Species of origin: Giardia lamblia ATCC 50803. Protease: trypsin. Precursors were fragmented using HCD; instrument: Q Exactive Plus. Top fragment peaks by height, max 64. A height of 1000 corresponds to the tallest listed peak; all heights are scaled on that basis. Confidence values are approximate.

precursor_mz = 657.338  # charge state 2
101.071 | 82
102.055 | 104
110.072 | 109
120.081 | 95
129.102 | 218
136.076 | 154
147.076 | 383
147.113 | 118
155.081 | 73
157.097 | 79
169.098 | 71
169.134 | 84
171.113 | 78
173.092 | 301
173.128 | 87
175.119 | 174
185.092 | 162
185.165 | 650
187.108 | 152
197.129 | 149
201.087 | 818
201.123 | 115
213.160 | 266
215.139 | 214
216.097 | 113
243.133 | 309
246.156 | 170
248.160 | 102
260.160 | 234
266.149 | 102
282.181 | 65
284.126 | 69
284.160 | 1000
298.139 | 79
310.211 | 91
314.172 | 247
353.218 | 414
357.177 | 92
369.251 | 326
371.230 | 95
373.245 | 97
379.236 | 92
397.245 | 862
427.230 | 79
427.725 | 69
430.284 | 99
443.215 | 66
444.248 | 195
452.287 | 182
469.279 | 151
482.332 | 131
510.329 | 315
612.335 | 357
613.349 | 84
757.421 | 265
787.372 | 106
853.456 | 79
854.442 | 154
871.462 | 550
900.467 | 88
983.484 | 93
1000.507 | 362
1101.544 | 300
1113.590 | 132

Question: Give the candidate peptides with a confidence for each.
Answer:
1. AELENTPEAIAR: 99%

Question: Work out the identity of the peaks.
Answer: y1 = 175.119, y2 = 246.156, y7 = 757.421, y8 = 871.462, y9 = 1000.507, y10 = 1113.590, b2 = 201.087, b3 = 314.172, b4 = 443.215, y8-H2O = 853.456, y8-NH3 = 854.442, y8-H2O^2+ = 427.230, y8-NH3^2+ = 427.725, y9-NH3 = 983.484, a2 = 173.092, internal-PEA = 298.139, internal-LEN = 357.177, E immonium = 102.055

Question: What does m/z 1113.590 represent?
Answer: The peak at m/z 1113.590 is the ion y10, which here means the last 10 residues (LENTPEAIAR), charge 1+.

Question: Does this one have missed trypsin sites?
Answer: No site was missed.

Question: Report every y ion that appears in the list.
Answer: y1, y2, y7, y8, y9 and y10.